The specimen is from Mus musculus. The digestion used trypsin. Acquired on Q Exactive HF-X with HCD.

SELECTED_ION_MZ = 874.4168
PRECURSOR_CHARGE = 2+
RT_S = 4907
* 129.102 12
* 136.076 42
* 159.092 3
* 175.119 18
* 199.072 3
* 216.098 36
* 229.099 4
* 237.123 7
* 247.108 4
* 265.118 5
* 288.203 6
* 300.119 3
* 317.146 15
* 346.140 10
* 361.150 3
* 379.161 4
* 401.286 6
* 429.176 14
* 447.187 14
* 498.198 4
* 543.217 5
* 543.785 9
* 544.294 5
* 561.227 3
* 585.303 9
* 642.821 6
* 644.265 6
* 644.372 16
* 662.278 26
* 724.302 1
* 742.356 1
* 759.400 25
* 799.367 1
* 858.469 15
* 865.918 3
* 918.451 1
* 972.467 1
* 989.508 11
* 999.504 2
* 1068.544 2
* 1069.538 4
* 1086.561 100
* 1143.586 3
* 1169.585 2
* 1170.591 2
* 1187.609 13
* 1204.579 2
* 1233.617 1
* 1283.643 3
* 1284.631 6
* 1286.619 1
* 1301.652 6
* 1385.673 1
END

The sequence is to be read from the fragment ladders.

The precursor, m/z 874.4168 with charge state 2+, has neutral mass 1746.819 Da.

y series read C-terminus first; origin at water plus a proton (19.018):
y1 175.119: +156.101 = R
y2 288.203: +113.084 = L/I
y3 401.286: +113.083 = L/I
y5 644.372: +243.086 = maybe D + Q, or E + N, or G + W; order not shown
y6 759.400: +115.028 = D
y7 858.469: +99.069 = V
y8 989.508: +131.039 = M
y9 1086.561: +97.053 = P
y10 1187.609: +101.048 = T
y11 1301.652: +114.043 = N
The last y ion falls 446.17 short of MH+, which corresponds to residues left unassigned

Start at 1.007 (a proton) and follow the b series from the N-terminus:
b? 346.140: +345.133 = residues left unassigned
b? 447.187: +101.047 = T
b? 561.227: +114.040 = N
b? 662.278: +101.051 = T

These steps get as far as [345.133 Da]TNTPMVD[243.086 Da]LLR, leaving the gaps open. Any L could be I.

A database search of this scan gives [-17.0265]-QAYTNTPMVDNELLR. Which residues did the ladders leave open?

345.133: [-17.0265]-QAY, 345.132 by calculation
243.086: NE, 243.086 by calculation
Total: 1746.825 Da calculated, 1746.819 Da from the precursor.

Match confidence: very strong, 99%
Identified fragments: y1+ = 175.119 | y2+ = 288.203 | y3+ = 401.286 | y5+ = 644.372 | y6+ = 759.400 | y7+ = 858.469 | y8+ = 989.508 | y9+ = 1086.561 | y9++ = 543.785 | y10+ = 1187.609 | y11+ = 1301.652 | b3+ = 346.140 | b4+ = 447.187 | b5+ = 561.227 | b6+ = 662.278 | y9-H2O+ = 1068.544 | y9-NH3+ = 1069.538 | y10-NH3+ = 1170.591 | y10-H2O++ = 585.303 | y11-H2O+ = 1283.643 | y11-NH3+ = 1284.631 | y11-NH3++ = 642.821 | y12-NH3+ = 1385.673 | b4-H2O+ = 429.176 | b5-H2O+ = 543.217 | b6-H2O+ = 644.265 | int(TN) = 216.098 | int(PM) = 229.099 | int(YT-CO) = 237.123 | int(YT-H2O) = 247.108 | int(YT) = 265.118 | int(TNT) = 317.146 | int(YTN-H2O) = 361.150 | int(YTN) = 379.161 | immonium Y = 136.076